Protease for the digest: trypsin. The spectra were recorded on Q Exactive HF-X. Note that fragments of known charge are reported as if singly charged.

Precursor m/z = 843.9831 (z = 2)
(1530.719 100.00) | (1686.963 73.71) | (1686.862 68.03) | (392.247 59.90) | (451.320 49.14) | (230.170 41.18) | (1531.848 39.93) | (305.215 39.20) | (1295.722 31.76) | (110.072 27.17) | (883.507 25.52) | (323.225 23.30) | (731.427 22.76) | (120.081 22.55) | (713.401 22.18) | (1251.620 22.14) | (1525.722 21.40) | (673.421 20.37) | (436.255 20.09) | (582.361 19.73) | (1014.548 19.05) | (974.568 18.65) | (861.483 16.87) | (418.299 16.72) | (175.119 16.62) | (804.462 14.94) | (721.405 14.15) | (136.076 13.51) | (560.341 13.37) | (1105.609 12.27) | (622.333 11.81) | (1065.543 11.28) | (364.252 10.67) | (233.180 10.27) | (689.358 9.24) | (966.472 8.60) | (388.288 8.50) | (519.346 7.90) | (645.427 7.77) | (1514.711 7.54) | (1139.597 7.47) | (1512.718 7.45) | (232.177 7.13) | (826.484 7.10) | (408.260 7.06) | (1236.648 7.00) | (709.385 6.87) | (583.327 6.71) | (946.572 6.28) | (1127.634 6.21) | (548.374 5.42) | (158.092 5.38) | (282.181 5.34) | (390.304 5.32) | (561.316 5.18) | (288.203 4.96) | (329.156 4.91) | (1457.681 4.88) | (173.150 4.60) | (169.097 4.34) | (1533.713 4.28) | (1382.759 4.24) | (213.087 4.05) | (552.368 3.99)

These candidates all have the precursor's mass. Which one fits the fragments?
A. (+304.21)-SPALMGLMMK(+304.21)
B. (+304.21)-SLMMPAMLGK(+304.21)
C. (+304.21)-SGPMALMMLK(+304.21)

A fits best. Matching the b and y ions to the spectrum gives 16 for A, 4 for B and 6 for C.

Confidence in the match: 99%
Assigned peaks:
y1+ 451.320
y2+ 582.361
y3+ 713.401
y4+ 826.484
y5+ 883.507
y6+ 1014.548
y7+ 1127.634
y9+ 1295.722
b1+ 392.247
b3+ 560.341
b4+ 673.421
b5+ 804.462
b6+ 861.483
b7+ 974.568
b8+ 1105.609
b9+ 1236.648
a1+ 364.252
a4+ 645.427
a7+ 946.572
precursor+ 1686.963
internal PAL 282.181
internal PALMGL 583.327
whole tag 305.215